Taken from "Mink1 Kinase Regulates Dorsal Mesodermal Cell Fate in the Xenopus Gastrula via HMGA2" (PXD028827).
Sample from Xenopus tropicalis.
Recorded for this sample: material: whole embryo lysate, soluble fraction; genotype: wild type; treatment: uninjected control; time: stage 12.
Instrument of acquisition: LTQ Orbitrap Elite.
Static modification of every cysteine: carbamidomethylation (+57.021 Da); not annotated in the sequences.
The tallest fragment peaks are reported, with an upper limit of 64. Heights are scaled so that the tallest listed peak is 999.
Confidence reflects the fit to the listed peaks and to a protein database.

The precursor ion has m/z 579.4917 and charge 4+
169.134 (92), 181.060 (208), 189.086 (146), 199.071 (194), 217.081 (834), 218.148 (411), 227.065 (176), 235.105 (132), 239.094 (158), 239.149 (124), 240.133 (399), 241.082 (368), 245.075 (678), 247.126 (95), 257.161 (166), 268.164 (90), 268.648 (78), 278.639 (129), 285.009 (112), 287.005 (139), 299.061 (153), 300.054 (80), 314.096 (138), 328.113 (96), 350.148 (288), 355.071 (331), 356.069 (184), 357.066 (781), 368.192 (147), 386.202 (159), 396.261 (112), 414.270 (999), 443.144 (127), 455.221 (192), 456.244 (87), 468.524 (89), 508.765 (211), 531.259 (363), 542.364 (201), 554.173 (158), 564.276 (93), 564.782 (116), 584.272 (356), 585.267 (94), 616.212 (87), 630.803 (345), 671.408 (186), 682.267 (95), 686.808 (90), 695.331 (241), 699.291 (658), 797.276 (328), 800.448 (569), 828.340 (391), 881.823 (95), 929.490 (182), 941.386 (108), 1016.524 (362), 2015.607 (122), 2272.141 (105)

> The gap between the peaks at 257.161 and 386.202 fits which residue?
For a gap of 129.041, the match is glutamate (E), with residue mass 129.043.

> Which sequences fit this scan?
KQES[+79.9663]EDEEDESEEEKPVAK (99%)

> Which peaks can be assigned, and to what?
189.086: ES-CO internal, 199.071: ES-H2O internal, 217.081: ES internal, 218.148: y2, 227.065: ED-H2O internal, 239.149: b2-H2O, 240.133: b2-NH3, 245.075: ED internal, 257.161: b2, 268.164: PVA internal, 350.148: b6-H3PO4²⁺, 368.192: b3-H2O, 386.202: b3, 396.261: y4-H2O, 414.270: y4, 455.221: b4-H3PO4, 456.244: y8-H2O²⁺, 508.765: y9²⁺, 542.364: y5, 564.276: y10-H2O²⁺, 564.782: y10-H2O²⁺ iso1, 584.272: b5-H3PO4, 585.267: b5-H3PO4 iso1, 630.803: y11²⁺, 671.408: y6, 686.808: y12-NH3²⁺, 699.291: b6-H3PO4, 797.276: b6, 800.448: y7, 828.340: b7-H3PO4, 929.490: y8, 1016.524: y9

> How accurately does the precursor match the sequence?
Calculated m/z: 579.4916; error: +0.2 ppm.

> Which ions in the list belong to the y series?
y2, y4, y5, y6, y7, y8, y9 and y11.

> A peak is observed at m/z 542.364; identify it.
m/z 542.364 is labelled y5, which refers to the last 5 residues (KPVAK), charge 1+.

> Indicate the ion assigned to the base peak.
Ion y4 is the peak at m/z 414.270: the last 4 residues (PVAK), charge 1+.